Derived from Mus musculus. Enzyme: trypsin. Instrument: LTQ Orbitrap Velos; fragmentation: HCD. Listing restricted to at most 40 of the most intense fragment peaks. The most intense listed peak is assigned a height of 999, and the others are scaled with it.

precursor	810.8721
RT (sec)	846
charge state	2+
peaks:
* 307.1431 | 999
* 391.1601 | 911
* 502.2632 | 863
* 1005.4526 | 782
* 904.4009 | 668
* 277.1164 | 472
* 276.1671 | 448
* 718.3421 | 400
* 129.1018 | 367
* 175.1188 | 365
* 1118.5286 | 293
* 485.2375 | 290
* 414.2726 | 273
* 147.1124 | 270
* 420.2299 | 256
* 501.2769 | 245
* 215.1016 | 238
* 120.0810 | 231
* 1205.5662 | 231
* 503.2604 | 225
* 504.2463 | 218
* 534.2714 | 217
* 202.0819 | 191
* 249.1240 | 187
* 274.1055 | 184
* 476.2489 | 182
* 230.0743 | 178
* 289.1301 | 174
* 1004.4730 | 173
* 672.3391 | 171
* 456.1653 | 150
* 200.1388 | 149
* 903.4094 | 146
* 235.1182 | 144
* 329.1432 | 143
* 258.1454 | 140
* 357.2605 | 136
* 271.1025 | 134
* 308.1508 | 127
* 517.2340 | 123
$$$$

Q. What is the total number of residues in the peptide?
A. It has 15 residues.

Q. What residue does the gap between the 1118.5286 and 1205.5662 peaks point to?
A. The distance between the peaks is 87.0376, which fits the residue mass of serine (S), 87.0320.

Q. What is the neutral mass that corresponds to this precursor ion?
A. That works out to 1619.730 Da: (m/z − 1.00728) × 2.

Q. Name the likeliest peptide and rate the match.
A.
1) VDNSSLTGESEPQ[+0.9840]TR (confidence 98%)

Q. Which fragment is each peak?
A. y1 = 175.1188, int NS = 202.0819, b2 = 215.1016, int GES = 274.1055, y2 = 276.1671, b3 = 329.1432, y4-NH3 = 485.2375, y4 = 502.2632, y6 = 718.3421, b9 = 903.4094, y8 = 904.4009, y9 = 1005.4526, y10 = 1118.5286, y11 = 1205.5662